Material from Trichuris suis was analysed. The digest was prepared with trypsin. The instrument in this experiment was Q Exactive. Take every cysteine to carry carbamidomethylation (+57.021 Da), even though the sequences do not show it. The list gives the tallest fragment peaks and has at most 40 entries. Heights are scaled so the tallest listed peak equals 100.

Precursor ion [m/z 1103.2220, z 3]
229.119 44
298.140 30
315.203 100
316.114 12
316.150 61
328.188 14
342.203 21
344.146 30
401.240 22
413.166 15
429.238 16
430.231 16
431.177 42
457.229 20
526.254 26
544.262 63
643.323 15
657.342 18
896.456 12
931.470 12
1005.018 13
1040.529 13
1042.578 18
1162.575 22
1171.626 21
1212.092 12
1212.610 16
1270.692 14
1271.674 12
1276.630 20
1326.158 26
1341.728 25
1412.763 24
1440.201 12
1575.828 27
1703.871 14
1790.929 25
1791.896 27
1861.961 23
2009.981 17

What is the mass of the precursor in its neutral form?
3306.644 Da, i.e. (m/z − 1.00728) × 3.

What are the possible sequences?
{"LSDIDIVEVN[+0.9840]EAFASQYAAVEKELELDPAK": "90%", "LSDIDIVEVNEAFASQ[+0.9840]YAAVEKELELDPAK": "5%"}

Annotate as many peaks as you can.
y3 at 315.203; y4 at 430.231; y9 at 1042.578; y10 at 1171.626; y11 at 1270.692; y12 at 1341.728; y13 at 1412.763; y14 at 1575.828; y15 at 1703.871; y16 at 1790.929; y17 at 1861.961; y17++ at 931.470; y18++ at 1005.018; y19++ at 1040.529; y21++ at 1162.575; y22++ at 1212.092; y23++ at 1276.630; y24++ at 1326.158; y26++ at 1440.201; b3 at 316.150; b4 at 429.238; b5 at 544.262; b6 at 657.342; b3-H2O at 298.140; b5-H2O at 526.254; a4 at 401.240; DI internal at 229.119; N[+0.9840]EA internal at 316.114; DIV internal at 328.188; IDI internal at 342.203; DID internal at 344.146; SDID internal at 431.177; DIDI internal at 457.229